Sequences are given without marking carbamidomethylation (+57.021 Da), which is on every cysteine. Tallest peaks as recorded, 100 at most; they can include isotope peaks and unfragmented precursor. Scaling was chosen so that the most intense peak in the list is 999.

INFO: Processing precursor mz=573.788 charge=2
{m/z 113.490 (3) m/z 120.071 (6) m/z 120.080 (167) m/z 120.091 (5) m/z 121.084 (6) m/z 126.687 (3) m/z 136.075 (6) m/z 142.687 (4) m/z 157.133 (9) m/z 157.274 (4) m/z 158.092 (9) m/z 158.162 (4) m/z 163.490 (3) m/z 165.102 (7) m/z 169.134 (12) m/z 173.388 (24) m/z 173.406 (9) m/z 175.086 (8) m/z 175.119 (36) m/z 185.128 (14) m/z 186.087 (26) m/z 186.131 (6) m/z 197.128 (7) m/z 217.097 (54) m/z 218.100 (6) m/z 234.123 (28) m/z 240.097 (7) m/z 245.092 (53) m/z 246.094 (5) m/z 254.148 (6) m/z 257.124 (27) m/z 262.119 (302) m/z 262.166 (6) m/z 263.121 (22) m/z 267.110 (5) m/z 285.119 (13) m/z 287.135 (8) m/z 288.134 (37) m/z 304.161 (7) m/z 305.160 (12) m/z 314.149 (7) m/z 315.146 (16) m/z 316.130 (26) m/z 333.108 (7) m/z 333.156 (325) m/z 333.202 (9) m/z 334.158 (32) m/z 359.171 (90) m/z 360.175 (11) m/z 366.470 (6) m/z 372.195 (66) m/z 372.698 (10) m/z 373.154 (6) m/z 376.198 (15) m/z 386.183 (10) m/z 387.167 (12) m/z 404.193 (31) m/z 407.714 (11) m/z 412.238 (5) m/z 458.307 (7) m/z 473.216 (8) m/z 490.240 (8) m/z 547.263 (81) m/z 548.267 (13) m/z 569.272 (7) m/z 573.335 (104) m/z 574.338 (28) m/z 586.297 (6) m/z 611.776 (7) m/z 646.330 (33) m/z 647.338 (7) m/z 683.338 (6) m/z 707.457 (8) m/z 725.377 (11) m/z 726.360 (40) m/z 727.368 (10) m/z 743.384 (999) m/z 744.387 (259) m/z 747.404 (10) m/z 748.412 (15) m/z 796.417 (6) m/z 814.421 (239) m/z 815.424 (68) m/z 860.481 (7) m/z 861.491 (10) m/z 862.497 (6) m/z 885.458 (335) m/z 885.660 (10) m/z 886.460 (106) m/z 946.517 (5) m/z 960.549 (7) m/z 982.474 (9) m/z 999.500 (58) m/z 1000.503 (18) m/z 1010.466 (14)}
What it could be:
#1 FNAAPVGWER [99%]
Mods: none
Monoisotopic mass: 1145.5618 Da
Share of listed intensity explained: 85%
Backbone bonds with an ion: 9 of 9
Source protein: HhH-GPD superfamily base excision DNA repair protein (FEAC_01130, A0A0D8FY85)
Position in protein: 147-156
Order not shown by the fragments: none
Peak identities: y6 (743.384); y8 (885.458); b3 (333.156); b2 (262.119); y6 iso1 (744.387); y7 (814.421); F immonium (120.080); y8 iso1 (886.460); y4 (547.263); y7 iso1 (815.424); y6^2+ (372.195); y9 (999.500); b2-NH3 (245.092); y6-NH3 (726.360); y1 (175.119); y5 (646.330); b3 iso1 (334.158); b4 (404.193); a2 (234.123); int. NAA (257.124); int. NA (186.087); b3-NH3 (316.130); b2 iso1 (263.121); y9 iso1 (1000.503); b3-H2O (315.146); a4 (376.198); y4 iso1 (548.267); b4-NH3 (387.167); int. PV-CO (169.134); a3 (305.160); y7^2+ (407.714); y6-H2O (725.377); y6^2+ iso1 (372.698); b4-H2O (386.183); y6-NH3 iso1 (727.368); y9-NH3 (982.474); y1-NH3 (158.092); y3 (490.240); y2-NH3 (287.135); y3-NH3 (473.216); int. PVGWE (569.272); int. PV (197.128); y2 (304.161); y5 iso1 (647.338); y7-H2O (796.417); int. PVG (254.148); F immonium iso1 (121.084); b2-NH3 iso1 (246.094)

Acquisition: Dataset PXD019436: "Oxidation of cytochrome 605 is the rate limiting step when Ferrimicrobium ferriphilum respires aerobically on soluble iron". Sample origin: Ferrimicrobium acidiphilum DSM 19497. Proteins were digested with trypsin. Data were collected with HCD fragmentation on Orbitrap Fusion.